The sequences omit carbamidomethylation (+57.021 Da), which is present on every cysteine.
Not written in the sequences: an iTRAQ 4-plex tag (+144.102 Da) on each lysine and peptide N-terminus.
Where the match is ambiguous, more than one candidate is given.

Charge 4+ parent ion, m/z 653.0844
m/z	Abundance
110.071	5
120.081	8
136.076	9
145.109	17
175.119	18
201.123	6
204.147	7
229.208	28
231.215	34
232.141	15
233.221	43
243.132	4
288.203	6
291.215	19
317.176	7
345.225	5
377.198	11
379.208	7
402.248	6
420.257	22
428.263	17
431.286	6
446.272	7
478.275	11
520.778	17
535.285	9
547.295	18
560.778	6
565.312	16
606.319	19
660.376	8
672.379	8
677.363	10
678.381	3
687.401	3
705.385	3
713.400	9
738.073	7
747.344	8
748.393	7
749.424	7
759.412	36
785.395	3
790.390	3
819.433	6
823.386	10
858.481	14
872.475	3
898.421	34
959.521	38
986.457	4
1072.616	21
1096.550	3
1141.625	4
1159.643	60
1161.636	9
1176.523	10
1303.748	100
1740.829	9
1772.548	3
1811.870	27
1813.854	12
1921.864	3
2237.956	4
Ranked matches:
#1 AYVSLADGQELDLEAAAAAADKE (confidence 0.90)
Elemental formula: C107[13C]6H181N27[15N]2O41
Theoretical neutral mass: 2608.3112 Da
Precursor error: -1.0 ppm
Bond coverage: 10 of 22
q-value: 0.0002
Protein match: Large ribosomal subunit protein uL23 (rplW, B4RQY0)
Location: 72-94
Residues the ladder does not order: A1-Y2, L5-A6, D7-A16, K22-E23
Ion assignments:
136.08 → Y immonium
145.11 → whole tag
379.21 → b2
402.25 → y2-H2O
420.26 → y2
478.28 → b3
535.29 → y3
547.30 → b4-H2O
565.31 → b4
606.32 → y4
660.38 → b5-H2O
677.36 → y5
748.39 → y6
749.42 → b6
819.43 → y7
872.48 → y8-H2O

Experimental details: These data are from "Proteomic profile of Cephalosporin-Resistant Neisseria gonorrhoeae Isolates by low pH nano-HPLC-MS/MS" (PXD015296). The material is from Neisseria gonorrhoeae. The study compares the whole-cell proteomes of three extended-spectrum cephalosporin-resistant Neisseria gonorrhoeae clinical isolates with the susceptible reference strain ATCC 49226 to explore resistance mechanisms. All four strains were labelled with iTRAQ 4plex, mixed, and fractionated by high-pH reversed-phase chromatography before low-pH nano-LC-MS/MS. Recorded for this sample: material: cells; medium: GC agar; time: 20 h growth; extract: whole-cell lysate, tryptic peptides; itraq channels: reference strain ATCC 49226 (114) and three cephalosporin-resistant clinical isolates (115, 116, 117). Digested with trypsin. The instrument in this experiment was Q Exactive.